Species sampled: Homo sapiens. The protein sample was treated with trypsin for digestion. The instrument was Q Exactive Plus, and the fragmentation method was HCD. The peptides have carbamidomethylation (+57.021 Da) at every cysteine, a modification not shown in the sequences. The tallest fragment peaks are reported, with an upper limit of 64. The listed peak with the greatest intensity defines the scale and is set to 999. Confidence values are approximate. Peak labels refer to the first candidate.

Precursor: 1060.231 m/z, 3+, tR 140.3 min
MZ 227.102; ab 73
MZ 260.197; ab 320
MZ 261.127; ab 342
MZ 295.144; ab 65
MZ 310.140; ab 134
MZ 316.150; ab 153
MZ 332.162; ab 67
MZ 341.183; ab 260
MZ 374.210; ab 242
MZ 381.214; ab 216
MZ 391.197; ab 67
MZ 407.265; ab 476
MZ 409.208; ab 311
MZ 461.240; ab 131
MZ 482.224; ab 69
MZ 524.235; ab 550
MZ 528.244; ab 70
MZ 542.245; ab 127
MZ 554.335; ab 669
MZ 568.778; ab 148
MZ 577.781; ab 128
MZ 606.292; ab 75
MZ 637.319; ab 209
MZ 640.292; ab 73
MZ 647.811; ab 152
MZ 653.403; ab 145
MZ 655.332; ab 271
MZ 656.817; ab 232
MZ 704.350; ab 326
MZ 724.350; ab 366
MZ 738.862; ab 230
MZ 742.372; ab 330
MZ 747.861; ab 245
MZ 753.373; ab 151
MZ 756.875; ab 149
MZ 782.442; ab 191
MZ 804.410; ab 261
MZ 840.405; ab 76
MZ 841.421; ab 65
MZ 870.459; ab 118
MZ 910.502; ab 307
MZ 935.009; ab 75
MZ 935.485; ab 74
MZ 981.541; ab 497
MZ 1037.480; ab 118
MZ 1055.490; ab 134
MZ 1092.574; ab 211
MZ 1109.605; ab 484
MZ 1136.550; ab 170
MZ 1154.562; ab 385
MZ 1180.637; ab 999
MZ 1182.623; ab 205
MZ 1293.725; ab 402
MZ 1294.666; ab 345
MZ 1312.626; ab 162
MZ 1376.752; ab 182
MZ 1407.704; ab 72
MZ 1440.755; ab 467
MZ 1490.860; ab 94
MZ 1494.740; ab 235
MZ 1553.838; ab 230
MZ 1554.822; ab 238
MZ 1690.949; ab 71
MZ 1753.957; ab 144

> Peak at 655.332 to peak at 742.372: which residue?
Measured gap 87.040 versus residue mass 87.032: a match to serine (S).

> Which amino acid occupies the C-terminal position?
K = lysine.

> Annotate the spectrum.
b_2 = 227.102 | y_2 = 260.197 | int(IM[Oxidation]) = 261.127 | int(FF) = 295.144 | b_3-H2O = 310.140 | int(TVD) = 316.150 | int(M[Oxidation]LA) = 332.162 | int(LIM[Oxidation]) = 374.210 | y_3 = 407.265 | b_4-H2O = 409.208 | int(SLIM[Oxidation]) = 461.240 | b_5-H2O = 524.235 | b_5 = 542.245 | y_4 = 554.335 | b_6-H2O = 637.319 | y_5 = 653.403 | b_6 = 655.332 | b_7-H2O = 724.350 | b_7 = 742.372 | y_6 = 782.442 | y_7 = 910.502 | y_8 = 981.541 | b_10-H2O = 1037.480 | b_10 = 1055.490 | y_9-NH3 = 1092.574 | y_9 = 1109.605 | b_11-H2O = 1136.550 | b_11 = 1154.562 | y_10 = 1180.637 | y_11 = 1293.725 | b_13 = 1312.626 | y_12-CH4SO = 1376.752 | b_14-H2O = 1407.704 | y_12 = 1440.755 | b_15-H2O = 1494.740 | y_13 = 1553.838 | y_15 = 1753.957

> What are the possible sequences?
EPTVDISPDTVGTLSLIM[Oxidation]LAQAQEVFFLK
Match confidence: very strong, 99%

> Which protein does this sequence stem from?
Programmed cell death 6-interacting protein (PDCD6IP, Q8WUM4), residues 174 to 202.

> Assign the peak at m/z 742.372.
Ion: b_7. m/z: 742.372. Corresponds to the first 7 residues (EPTVDIS), charge 1+.

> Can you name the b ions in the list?
b2, b5, b6, b7, b10, b11 and b13.

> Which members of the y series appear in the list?
y2, y3, y4, y5, y6, y7, y8, y9, y10, y11, y12, y13 and y15.